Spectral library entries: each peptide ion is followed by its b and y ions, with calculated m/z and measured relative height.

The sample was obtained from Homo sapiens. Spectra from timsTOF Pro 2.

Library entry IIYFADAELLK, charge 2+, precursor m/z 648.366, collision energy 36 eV
227.18 = 100 (b2)
373.28 = 80 (y3)
502.32 = 42 (y4)
537.31 = 57 (b4)
573.36 = 48 (y5)
688.39 = 68 (y6)
759.42 = 41 (y7)
906.49 = 50 (y8)
923.45 = 33 (b8)
1069.56 = 9 (y9)

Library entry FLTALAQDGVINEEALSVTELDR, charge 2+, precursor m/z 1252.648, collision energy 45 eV
261.16 = 100 (b2)
290.15 = 31 (y2)
362.21 = 9 (b3)
403.23 = 74 (y3)
433.24 = 41 (b4)
532.27 = 49 (y4)
546.33 = 57 (b5)
617.37 = 31 (b6)
633.32 = 46 (y5)
732.39 = 38 (y6)
745.42 = 62 (b7)
819.42 = 72 (y7)
860.45 = 55 (b8)
917.47 = 35 (b9)
932.50 = 15 (y8)
1003.54 = 46 (y9)
1016.54 = 68 (b10)
1129.63 = 24 (b11)
1132.58 = 58 (y10)
1243.67 = 22 (b12)
1375.67 = 33 (y12)
1488.75 = 49 (y13)
1587.82 = 18 (y14)
1685.87 = 8 (b16)

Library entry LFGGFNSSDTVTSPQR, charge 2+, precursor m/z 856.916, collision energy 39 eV
375.20 = 100 (b4)
400.23 = 58 (y3)
487.26 = 65 (y4)
588.31 = 44 (y5)
636.31 = 66 (b6)
687.38 = 33 (y6)
723.35 = 37 (b7)
788.43 = 42 (y7)
810.38 = 31 (b8)
903.45 = 31 (y8)
990.49 = 67 (y9)
1077.52 = 27 (y10)
1191.56 = 14 (y11)
1395.65 = 27 (y13)
1452.67 = 27 (y14)